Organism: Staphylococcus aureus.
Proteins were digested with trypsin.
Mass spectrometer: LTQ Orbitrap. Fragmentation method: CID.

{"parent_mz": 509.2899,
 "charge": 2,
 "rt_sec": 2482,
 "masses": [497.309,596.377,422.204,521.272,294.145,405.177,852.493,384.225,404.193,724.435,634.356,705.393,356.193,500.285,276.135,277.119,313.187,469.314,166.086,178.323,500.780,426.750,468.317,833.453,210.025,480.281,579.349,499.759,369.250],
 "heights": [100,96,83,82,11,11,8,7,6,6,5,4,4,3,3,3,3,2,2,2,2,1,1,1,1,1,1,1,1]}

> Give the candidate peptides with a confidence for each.
AIQALVQQF - confident

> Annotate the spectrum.
166.086 = y1, 276.135 = y2-H2O, 277.119 = y2-NH3, 294.145 = y2, 313.187 = b3, 356.193 = internal-VQQ, 384.225 = b4, 404.193 = y3-H2O, 405.177 = y3-NH3, 422.204 = y3, 469.314 = a5, 480.281 = b5-NH3, 497.309 = b5, 500.285 = prec-H2O^2+, 500.780 = prec-NH3^2+, 521.272 = y4, 579.349 = b6-NH3, 596.377 = b6, 634.356 = y5, 705.393 = y6, 724.435 = b7, 833.453 = y7, 852.493 = b8